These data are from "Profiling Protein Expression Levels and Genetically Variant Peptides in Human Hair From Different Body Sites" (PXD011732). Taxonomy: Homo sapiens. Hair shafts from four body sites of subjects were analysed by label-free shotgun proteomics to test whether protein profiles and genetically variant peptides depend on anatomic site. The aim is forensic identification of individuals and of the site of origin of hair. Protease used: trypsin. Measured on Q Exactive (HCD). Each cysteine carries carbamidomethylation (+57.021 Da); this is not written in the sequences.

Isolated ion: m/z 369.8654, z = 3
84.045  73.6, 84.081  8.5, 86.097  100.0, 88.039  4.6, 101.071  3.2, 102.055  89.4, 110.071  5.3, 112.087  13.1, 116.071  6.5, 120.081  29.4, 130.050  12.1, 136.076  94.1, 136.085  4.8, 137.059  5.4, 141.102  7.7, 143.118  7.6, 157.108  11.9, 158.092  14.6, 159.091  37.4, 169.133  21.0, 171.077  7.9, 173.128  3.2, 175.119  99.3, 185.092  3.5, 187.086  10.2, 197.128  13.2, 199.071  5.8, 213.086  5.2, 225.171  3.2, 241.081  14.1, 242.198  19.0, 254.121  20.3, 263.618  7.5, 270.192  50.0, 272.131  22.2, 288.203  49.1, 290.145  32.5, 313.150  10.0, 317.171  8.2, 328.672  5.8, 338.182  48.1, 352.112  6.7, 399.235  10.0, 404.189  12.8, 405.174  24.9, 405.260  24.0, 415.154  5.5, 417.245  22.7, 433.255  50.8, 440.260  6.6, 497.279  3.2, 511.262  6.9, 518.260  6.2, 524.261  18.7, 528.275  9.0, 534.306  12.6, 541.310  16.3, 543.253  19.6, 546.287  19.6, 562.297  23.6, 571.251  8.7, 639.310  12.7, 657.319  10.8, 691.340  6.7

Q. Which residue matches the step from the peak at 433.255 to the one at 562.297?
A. The spacing comes out at 129.042. That corresponds to glutamate (E), residue mass 129.043.

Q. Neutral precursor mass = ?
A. That works out to 1106.574 Da: (m/z − 1.00728) × 3.

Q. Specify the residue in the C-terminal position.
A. R = arginine.

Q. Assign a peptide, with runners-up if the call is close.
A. RLYEEEIR
Posterior probability: 99%

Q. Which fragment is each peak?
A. 84.045: imm E-H2O, 86.097: imm L/I, 102.055: imm E, 112.087: imm R-NH3, 136.076: imm Y, 157.108: y1-H2O, 158.092: y1-NH3, 175.119: y1, 242.198: a2, 270.192: b2, 288.203: y2, 399.235: y3-H2O, 405.260: a3, 417.245: y3, 433.255: b3, 528.275: y4-H2O, 534.306: a4, 546.287: y4, 562.297: b4, 657.319: y5-H2O, 691.340: b5

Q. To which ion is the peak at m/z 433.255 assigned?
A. That peak, m/z 433.255, is b3: the first 3 residues (RLY), charge 1+.

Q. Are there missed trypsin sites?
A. Yes, 1; the enzyme did not cut after R1.